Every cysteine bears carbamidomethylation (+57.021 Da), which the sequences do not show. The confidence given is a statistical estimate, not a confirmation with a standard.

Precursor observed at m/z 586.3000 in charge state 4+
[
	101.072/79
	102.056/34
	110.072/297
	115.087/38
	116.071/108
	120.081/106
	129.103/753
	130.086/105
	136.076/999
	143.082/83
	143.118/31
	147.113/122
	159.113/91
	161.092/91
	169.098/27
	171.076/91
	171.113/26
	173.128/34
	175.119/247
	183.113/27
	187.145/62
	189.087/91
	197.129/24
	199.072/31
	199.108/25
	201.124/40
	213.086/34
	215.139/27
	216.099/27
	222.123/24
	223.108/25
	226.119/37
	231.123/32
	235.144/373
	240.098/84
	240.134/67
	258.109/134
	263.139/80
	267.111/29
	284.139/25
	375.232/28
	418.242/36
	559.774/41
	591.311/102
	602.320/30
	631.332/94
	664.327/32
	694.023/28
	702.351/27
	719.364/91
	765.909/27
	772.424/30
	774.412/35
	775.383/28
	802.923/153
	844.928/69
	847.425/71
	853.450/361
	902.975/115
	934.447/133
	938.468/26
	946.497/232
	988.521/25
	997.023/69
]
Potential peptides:
#1 VYSTSVTGSREIKSQQSEVTR	very likely
Elemental formula: C97H164N30O37
Error: -7.0 ppm
Protein's organism: Homo sapiens
Stretches of unproven order: V1-Y2, S9-K13, S17-E18, V19-T20
What each peak is:
101.072	Q immonium
102.056	E immonium
136.076	Y immonium
161.092	int. ST-CO
171.076	int. ST-H2O
173.128	int. VT-CO
175.119	y1
183.113	int. VT-H2O
189.087	int. ST
201.124	int. VT
216.099	int. SQ
235.144	a2
263.139	b2
375.232	y3
591.311	y5
602.320	y16+++
631.332	y17+++
694.023	y19+++
702.351	y6-NH3
719.364	y6
765.909	y13-NH3++
774.412	y13++
802.923	y14++
844.928	y15-NH3++
847.425	y7
853.450	y15++
902.975	y16++
934.447	y8
946.497	y17++
988.521	y18-NH3++
997.023	y18++

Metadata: Species sampled: Homo sapiens. Sample details: material: primary fibroblasts; treatment: untreated control; extract: cytoplasmic fraction; method: LC-MS/MS data-dependent, Q Exactive, label-free. Proteolysis: trypsin. MS/MS fragmentation: HCD.